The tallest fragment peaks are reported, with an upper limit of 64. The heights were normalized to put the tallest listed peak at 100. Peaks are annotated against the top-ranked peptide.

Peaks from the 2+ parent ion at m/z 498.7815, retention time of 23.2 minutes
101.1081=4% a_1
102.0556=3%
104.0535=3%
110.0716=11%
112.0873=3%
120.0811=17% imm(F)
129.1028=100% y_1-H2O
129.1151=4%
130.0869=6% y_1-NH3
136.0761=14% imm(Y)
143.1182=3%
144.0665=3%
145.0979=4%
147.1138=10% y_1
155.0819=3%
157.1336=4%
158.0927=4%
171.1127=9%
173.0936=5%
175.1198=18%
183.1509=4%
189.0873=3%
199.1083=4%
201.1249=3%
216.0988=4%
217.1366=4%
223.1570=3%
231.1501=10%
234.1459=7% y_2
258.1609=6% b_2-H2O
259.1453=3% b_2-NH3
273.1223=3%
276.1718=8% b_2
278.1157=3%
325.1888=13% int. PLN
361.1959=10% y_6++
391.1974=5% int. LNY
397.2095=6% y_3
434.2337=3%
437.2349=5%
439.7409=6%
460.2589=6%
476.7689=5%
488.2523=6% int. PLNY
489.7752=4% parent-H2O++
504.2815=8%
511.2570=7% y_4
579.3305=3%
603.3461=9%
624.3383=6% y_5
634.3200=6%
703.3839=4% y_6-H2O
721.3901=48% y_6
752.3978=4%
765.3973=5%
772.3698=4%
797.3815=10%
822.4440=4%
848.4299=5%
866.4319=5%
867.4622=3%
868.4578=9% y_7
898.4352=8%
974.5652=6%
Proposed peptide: KFPLNYSK
Assignment confidence: almost certain
Modified residues: none; Molecular formula: C48H73N11O12; Mass error: +4.4 ppm; Bond coverage: 7 of 7; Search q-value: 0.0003; From protein: Altered inheritance of mitochondria protein 9, mitochondrial (AIM9, P40053); Residues: 560-567; Taxon: Saccharomyces cerevisiae; Residues the ladder does not order: none

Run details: Species: Saccharomyces cerevisiae. Sample conditions: material: mitochondria; genotype: wild type; method: Orbitrap Exploris 480, DDA positive mode. The protein sample was treated with trypsin for digestion. Fragmentation: HCD.